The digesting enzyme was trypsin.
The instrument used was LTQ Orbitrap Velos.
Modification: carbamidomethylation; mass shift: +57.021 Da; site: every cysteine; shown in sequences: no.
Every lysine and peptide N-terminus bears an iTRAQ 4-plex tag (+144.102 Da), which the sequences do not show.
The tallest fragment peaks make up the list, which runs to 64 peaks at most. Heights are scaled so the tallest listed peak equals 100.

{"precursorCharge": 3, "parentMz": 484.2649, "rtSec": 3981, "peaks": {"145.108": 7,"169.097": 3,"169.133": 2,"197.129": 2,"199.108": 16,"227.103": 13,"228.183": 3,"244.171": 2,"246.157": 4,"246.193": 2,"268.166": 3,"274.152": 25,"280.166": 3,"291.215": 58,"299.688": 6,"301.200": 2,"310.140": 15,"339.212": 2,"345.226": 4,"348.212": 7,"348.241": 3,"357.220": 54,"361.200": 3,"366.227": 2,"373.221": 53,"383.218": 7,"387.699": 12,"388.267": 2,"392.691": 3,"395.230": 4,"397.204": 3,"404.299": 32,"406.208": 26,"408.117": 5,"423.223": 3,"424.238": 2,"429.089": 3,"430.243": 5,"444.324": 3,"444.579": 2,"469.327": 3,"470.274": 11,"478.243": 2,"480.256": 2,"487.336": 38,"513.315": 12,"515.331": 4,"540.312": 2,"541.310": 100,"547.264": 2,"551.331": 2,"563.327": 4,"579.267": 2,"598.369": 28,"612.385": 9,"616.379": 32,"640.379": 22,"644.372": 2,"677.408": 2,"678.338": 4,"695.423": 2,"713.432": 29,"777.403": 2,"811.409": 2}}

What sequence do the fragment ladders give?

Precursor neutral mass is 1449.773 Da (m/z 484.2649, charge state 3+).

Take water plus a proton (19.018) as the start and read the y series from the C-terminus:
y1 291.215: +272.197 = K(+144.10)
y2 404.299: +113.084 = L/I
y(n) 811.409: +407.110 = unidentified residues
Beyond the last y ion, up to the whole peptide (MH+): 639.37 = unidentified residues

Take a proton (1.007) as the start and read the b series from the N-terminus:
b1 274.152: +273.145 = E with the terminal +144.10
b2 373.221: +99.069 = V
b3 470.274: +97.053 = P
b4 541.310: +71.036 = A
b5 640.379: +99.069 = V

These singly charged ions give only part of the sequence: EVPAV<407.110>LK. Each L may be isoleucine.

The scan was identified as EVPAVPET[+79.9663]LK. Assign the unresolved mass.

407.110 = PET[+79.9663] (calculated 407.109)
The peptide's calculated mass is 1449.772 Da.

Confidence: near certain, 99%
Marked peaks:
* 145.108 = whole tag
* 169.097 = PA internal
* 169.133 = VP-CO internal
* 197.129 = VP internal
* 199.108 = PE-CO internal
* 227.103 = PE internal
* 244.171 = y(3)-H3PO4++
* 246.157 = a(1)
* 268.166 = VPA internal
* 274.152 = b(1)
* 291.215 = y(1)
* 345.226 = a(2)
* 357.220 = y(5)-H3PO4++
* 373.221 = b(2)
* 397.204 = y(5)-H2O++
* 404.299 = y(2)
* 406.208 = y(5)++
* 408.117 = PET[+79.9663] internal
* 470.274 = b(3)
* 487.336 = y(3)-H3PO4
* 513.315 = a(4)
* 541.310 = b(4)
* 612.385 = a(5)
* 616.379 = y(4)-H3PO4
* 640.379 = b(5)
* 713.432 = y(5)-H3PO4
* 811.409 = y(5)